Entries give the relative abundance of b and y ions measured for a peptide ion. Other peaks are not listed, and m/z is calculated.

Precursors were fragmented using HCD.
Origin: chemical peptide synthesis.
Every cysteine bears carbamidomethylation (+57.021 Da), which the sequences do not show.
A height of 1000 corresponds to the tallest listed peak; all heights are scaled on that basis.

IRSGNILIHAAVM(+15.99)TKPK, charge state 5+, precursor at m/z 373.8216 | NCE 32
> pico 147.113 intens. 320 = y1
> pico 244.166 intens. 760 = y2
> pico 264.648 intens. 30 = b5++
> pico 270.192 intens. 130 = b2
> pico 310.675 intens. 50 = y5++
> pico 333.520 intens. 280 = y9+++
> pico 357.224 intens. 70 = b3
> pico 360.210 intens. 80 = y6++
> pico 371.215 intens. 110 = y10+++
> pico 372.261 intens. 110 = y3
> pico 395.728 intens. 80 = y7++
> pico 408.909 intens. 60 = y11+++
> pico 414.246 intens. 400 = b4
> pico 473.308 intens. 160 = y4
> pico 499.776 intens. 370 = y9++
> pico 528.289 intens. 1000 = b5
> pico 538.322 intens. 20 = b10++
> pico 573.841 intens. 30 = b11++
> pico 620.344 intens. 170 = y5
> pico 641.373 intens. 100 = b6
> pico 719.412 intens. 70 = y6
> pico 754.457 intens. 40 = b7
> pico 790.449 intens. 90 = y7
> pico 861.486 intens. 160 = y8
> pico 998.545 intens. 20 = y9

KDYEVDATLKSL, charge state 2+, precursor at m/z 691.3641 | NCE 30
> pico 132.102 intens. 160 = y1
> pico 219.134 intens. 440 = y2
> pico 244.129 intens. 280 = b2
> pico 347.229 intens. 720 = y3
> pico 407.193 intens. 160 = b3
> pico 460.313 intens. 120 = y4
> pico 536.235 intens. 160 = b4
> pico 561.361 intens. 80 = y5
> pico 582.301 intens. 80 = b10++
> pico 625.817 intens. 680 = b11++
> pico 632.398 intens. 160 = y6
> pico 635.304 intens. 360 = b5
> pico 747.425 intens. 240 = y7
> pico 750.330 intens. 320 = b6
> pico 821.368 intens. 240 = b7
> pico 846.493 intens. 120 = y8
> pico 922.415 intens. 560 = b8
> pico 975.536 intens. 80 = y9
> pico 1035.499 intens. 1000 = b9
> pico 1138.599 intens. 160 = y10
> pico 1163.594 intens. 160 = b10
> pico 1253.626 intens. 200 = y11

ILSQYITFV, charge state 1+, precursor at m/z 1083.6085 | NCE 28
> pico 227.175 intens. 190 = b2
> pico 265.155 intens. 40 = y2
> pico 314.207 intens. 40 = b3
> pico 366.202 intens. 70 = y3
> pico 442.266 intens. 160 = b4
> pico 479.286 intens. 30 = y4
> pico 605.329 intens. 1000 = b5
> pico 642.350 intens. 30 = y5
> pico 718.413 intens. 260 = b6
> pico 819.461 intens. 130 = b7
> pico 966.529 intens. 80 = b8

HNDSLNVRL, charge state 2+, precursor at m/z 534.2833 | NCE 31
> pico 132.102 intens. 50 = y1
> pico 252.109 intens. 320 = b2
> pico 288.203 intens. 50 = y2
> pico 367.136 intens. 80 = b3
> pico 468.736 intens. 70 = b8++
> pico 501.314 intens. 70 = y4
> pico 681.295 intens. 80 = b6
> pico 701.430 intens. 380 = y6
> pico 816.457 intens. 530 = y7
> pico 930.500 intens. 1000 = y8

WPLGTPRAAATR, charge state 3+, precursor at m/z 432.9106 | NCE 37
> pico 175.119 intens. 490 = y1
> pico 276.167 intens. 30 = y2
> pico 284.139 intens. 30 = b2
> pico 347.204 intens. 30 = y3
> pico 371.720 intens. 170 = y7++
> pico 404.727 intens. 20 = b7++
> pico 418.241 intens. 80 = y4
> pico 422.243 intens. 40 = y8++
> pico 450.754 intens. 460 = y9++
> pico 489.278 intens. 170 = y5
> pico 507.296 intens. 560 = y10++
> pico 555.823 intens. 1000 = y11++
> pico 742.432 intens. 10 = y7

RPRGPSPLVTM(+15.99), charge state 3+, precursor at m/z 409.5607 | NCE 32
> pico 166.053 intens. 630 = y1
> pico 234.146 intens. 20 = b4++
> pico 254.161 intens. 10 = b2
> pico 267.101 intens. 260 = y2
> pico 326.188 intens. 170 = b6++
> pico 374.714 intens. 90 = b7++
> pico 410.262 intens. 20 = b3
> pico 431.256 intens. 1000 = b8++
> pico 480.791 intens. 440 = b9++
> pico 531.314 intens. 90 = b10++
> pico 861.505 intens. 130 = b8

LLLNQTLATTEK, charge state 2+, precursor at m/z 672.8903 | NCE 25
> pico 147.113 intens. 40 = y1
> pico 227.175 intens. 1000 = b2
> pico 276.155 intens. 50 = y2
> pico 340.259 intens. 170 = b3
> pico 377.203 intens. 130 = y3
> pico 446.243 intens. 30 = y8++
> pico 454.302 intens. 100 = b4
> pico 478.251 intens. 220 = y4
> pico 503.264 intens. 90 = y9++
> pico 549.288 intens. 260 = y5
> pico 559.806 intens. 440 = y10++
> pico 582.361 intens. 60 = b5
> pico 616.348 intens. 130 = y11++
> pico 662.372 intens. 250 = y6
> pico 683.409 intens. 30 = b6
> pico 763.420 intens. 510 = y7
> pico 867.530 intens. 20 = b8
> pico 891.478 intens. 370 = y8
> pico 1005.521 intens. 940 = y9
> pico 1118.605 intens. 950 = y10
> pico 1231.689 intens. 40 = y11